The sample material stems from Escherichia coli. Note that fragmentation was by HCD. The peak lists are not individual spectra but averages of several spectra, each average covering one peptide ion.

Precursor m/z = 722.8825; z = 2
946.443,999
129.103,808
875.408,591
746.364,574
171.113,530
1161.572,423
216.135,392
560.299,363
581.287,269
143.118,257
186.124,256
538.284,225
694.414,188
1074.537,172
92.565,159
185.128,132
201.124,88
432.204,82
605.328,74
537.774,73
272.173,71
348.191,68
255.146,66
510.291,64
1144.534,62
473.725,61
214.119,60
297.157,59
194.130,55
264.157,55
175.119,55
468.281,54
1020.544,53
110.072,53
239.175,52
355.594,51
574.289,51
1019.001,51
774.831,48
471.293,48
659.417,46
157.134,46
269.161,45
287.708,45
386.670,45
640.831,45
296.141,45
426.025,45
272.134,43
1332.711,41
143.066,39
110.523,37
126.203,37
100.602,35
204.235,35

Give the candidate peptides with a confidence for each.
VALSKAEGEKC[+57.0215]PR
Certainty: 0.99

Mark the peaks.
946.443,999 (y8)
129.103,808 (unassigned)
875.408,591 (y7)
746.364,574 (y6)
171.113,530 (b2)
1161.572,423 (y10)
216.135,392 (internal-SK)
560.299,363 (y4)
581.287,269 (y10++)
143.118,257 (a2)
186.124,256 (unassigned)
538.284,225 (unassigned)
694.414,188 (unassigned)
1074.537,172 (y9)
92.565,159 (unassigned)
185.128,132 (internal-AL)
201.124,88 (internal-LS)
432.204,82 (y3)
605.328,74 (unassigned)
537.774,73 (y9++)
272.173,71 (y2)
348.191,68 (unassigned)
255.146,66 (y2-NH3)
510.291,64 (unassigned)
1144.534,62 (unassigned)
473.725,61 (y8++)
214.119,60 (unassigned)
297.157,59 (unassigned)
194.130,55 (unassigned)
264.157,55 (unassigned)
175.119,55 (y1)
468.281,54 (unassigned)
1020.544,53 (unassigned)
110.072,53 (unassigned)
239.175,52 (unassigned)
355.594,51 (unassigned)
574.289,51 (unassigned)
1019.001,51 (unassigned)
774.831,48 (unassigned)
471.293,48 (unassigned)
659.417,46 (unassigned)
157.134,46 (internal-AL-CO)
269.161,45 (unassigned)
287.708,45 (unassigned)
386.670,45 (unassigned)
640.831,45 (unassigned)
296.141,45 (unassigned)
426.025,45 (unassigned)
272.134,43 (unassigned)
1332.711,41 (unassigned)
143.066,39 (unassigned)
110.523,37 (unassigned)
126.203,37 (unassigned)
100.602,35 (unassigned)
204.235,35 (unassigned)

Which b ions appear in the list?
b2.

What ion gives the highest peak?
The peak at m/z 946.443 is y8: the last 8 residues (AEGEKCPR), charge 1+.